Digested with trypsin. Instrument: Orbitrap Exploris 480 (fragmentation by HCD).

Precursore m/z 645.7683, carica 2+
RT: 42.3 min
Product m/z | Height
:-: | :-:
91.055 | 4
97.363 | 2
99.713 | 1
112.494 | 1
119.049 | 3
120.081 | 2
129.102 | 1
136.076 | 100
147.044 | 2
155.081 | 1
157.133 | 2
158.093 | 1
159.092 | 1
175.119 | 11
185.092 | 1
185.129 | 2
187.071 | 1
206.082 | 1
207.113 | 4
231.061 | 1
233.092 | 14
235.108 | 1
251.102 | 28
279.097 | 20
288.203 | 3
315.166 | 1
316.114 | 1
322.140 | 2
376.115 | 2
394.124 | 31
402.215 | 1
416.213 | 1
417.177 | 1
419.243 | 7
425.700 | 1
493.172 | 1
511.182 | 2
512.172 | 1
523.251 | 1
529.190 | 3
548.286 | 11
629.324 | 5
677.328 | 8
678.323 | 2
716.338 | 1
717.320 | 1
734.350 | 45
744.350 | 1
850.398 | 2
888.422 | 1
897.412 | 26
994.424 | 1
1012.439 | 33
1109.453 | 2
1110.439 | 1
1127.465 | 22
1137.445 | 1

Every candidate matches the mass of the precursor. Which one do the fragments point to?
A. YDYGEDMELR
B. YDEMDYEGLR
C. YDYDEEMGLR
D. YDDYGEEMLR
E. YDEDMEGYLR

D.

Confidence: confident, 99%
Peaks accounted for: 136.076 [Imm-Y] | 158.093 [y1-NH3] | 175.119 [y1] | 187.071 [GE internal] | 231.061 [DD internal] | 251.102 [a2] | 279.097 [b2] | 288.203 [y2] | 316.114 [GEE internal] | 376.115 [b3-H2O] | 394.124 [b3] | 402.215 [y3-NH3] | 419.243 [y3] | 548.286 [y4] | 677.328 [y5] | 716.338 [y6-H2O] | 717.320 [y6-NH3] | 734.350 [y6] | 897.412 [y7] | 994.424 [y8-H2O] | 1012.439 [y8] | 1109.453 [y9-H2O] | 1110.439 [y9-NH3] | 1127.465 [y9]